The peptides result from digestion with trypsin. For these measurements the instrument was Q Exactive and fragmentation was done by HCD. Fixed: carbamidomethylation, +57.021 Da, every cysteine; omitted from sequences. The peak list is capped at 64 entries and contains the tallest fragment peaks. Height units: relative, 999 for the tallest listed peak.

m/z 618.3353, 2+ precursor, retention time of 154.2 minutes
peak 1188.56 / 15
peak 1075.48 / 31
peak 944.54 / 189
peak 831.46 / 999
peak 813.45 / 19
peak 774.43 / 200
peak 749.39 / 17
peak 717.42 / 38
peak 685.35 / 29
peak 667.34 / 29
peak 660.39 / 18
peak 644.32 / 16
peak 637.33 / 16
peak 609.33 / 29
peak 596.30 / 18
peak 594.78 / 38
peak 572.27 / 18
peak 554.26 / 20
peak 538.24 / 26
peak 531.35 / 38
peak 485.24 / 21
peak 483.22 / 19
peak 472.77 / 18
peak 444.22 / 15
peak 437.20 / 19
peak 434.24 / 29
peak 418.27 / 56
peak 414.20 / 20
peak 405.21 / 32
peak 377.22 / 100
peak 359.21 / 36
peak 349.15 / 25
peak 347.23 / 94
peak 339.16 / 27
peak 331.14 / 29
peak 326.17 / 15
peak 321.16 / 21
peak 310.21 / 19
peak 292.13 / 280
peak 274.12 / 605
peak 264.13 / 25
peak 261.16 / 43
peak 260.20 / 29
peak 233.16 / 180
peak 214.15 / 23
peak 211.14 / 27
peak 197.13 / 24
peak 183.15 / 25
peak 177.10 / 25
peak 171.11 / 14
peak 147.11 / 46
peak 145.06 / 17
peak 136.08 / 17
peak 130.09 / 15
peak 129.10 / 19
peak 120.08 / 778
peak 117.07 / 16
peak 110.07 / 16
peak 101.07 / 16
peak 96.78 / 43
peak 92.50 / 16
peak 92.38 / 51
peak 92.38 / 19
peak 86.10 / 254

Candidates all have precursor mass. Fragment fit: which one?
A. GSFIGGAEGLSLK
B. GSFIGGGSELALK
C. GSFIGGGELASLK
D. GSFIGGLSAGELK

GSFIGGGELASLK, listed as C. Matched b and y ions by option: 12 for A, 12 for B, 15 for C and 11 for D.

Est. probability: 0.99
Ion assignments: 86.10: L/I immonium; 117.07: a2; 120.08: F immonium; 129.10: y1-H2O; 130.09: y1-NH3; 145.06: b2; 147.11: y1; 171.11: internal IG; 233.16: internal FI-CO; 260.20: y2; 261.16: internal FI; 264.13: a3; 274.12: b3-H2O; 292.13: b3; 347.23: y3; 359.21: y7++; 377.22: a4; 405.21: b4; 418.27: y4; 444.22: b5-H2O; 472.77: y10++; 531.35: y5; 609.33: precursor-H2O++; 660.39: y6; 717.42: y7; 774.43: y8; 813.45: y9-H2O; 831.46: y9; 944.54: y10